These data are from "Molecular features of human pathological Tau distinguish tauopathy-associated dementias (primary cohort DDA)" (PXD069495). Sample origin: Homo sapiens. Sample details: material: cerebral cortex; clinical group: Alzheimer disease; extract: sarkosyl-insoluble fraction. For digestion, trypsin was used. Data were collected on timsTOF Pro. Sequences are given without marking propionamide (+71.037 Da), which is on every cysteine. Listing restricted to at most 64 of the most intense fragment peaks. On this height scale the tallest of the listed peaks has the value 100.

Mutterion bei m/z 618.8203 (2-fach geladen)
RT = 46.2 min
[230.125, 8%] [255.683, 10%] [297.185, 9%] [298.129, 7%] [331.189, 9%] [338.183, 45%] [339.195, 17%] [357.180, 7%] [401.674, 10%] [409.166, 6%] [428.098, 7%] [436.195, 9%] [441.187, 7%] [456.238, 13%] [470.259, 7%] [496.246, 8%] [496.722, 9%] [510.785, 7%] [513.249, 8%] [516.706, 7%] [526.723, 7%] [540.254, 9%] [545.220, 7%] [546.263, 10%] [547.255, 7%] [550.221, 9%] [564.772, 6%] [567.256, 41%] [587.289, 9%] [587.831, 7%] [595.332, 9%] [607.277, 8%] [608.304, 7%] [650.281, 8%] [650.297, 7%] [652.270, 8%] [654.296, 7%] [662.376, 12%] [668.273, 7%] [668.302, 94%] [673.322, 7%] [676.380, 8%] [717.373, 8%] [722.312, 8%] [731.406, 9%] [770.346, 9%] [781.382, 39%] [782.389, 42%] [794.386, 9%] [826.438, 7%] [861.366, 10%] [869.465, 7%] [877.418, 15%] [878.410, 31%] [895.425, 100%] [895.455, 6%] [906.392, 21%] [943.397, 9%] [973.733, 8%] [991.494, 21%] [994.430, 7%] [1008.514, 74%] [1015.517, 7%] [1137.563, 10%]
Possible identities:
1. VEINLTNDYR	0.99
Modifications: none
Intensity explained: 54%
Cleavages seen: 7 of 9
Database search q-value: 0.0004
Source protein: Receptor-type tyrosine-protein phosphatase zeta (PTPRZ1, P23471)
Taxon: Homo sapiens
Neutral mass: 1235.626 Da
Termini: one end was not made by the enzyme
Marked peaks:
[230.125, 8%](n/a) [255.683, 10%](n/a) [297.185, 9%](n/a) [298.129, 7%](n/a) [331.189, 9%](n/a) [338.183, 45%](y2) [339.195, 17%](n/a) [357.180, 7%](internal-EIN) [401.674, 10%](n/a) [409.166, 6%](n/a) [428.098, 7%](n/a) [436.195, 9%](n/a) [441.187, 7%](n/a) [456.238, 13%](b4) [470.259, 7%](internal-EINL) [496.246, 8%](y8-NH3²⁺) [496.722, 9%](n/a) [510.785, 7%](n/a) [513.249, 8%](n/a) [516.706, 7%](n/a) [526.723, 7%](n/a) [540.254, 9%](n/a) [545.220, 7%](n/a) [546.263, 10%](n/a) [547.255, 7%](n/a) [550.221, 9%](y4-NH3) [564.772, 6%](n/a) [567.256, 41%](y4) [587.289, 9%](n/a) [587.831, 7%](n/a) [595.332, 9%](n/a) [607.277, 8%](n/a) [608.304, 7%](n/a) [650.281, 8%](n/a) [650.297, 7%](y5-H2O) [652.270, 8%](n/a) [654.296, 7%](n/a) [662.376, 12%](n/a) [668.273, 7%](n/a) [668.302, 94%](y5) [673.322, 7%](n/a) [676.380, 8%](n/a) [717.373, 8%](n/a) [722.312, 8%](n/a) [731.406, 9%](n/a) [770.346, 9%](n/a) [781.382, 39%](y6) [782.389, 42%](n/a) [794.386, 9%](n/a) [826.438, 7%](n/a) [861.366, 10%](n/a) [869.465, 7%](n/a) [877.418, 15%](y7-H2O) [878.410, 31%](y7-NH3) [895.425, 100%](y7) [895.455, 6%](n/a) [906.392, 21%](n/a) [943.397, 9%](n/a) [973.733, 8%](n/a) [991.494, 21%](y8-NH3) [994.430, 7%](n/a) [1008.514, 74%](y8) [1015.517, 7%](n/a) [1137.563, 10%](y9)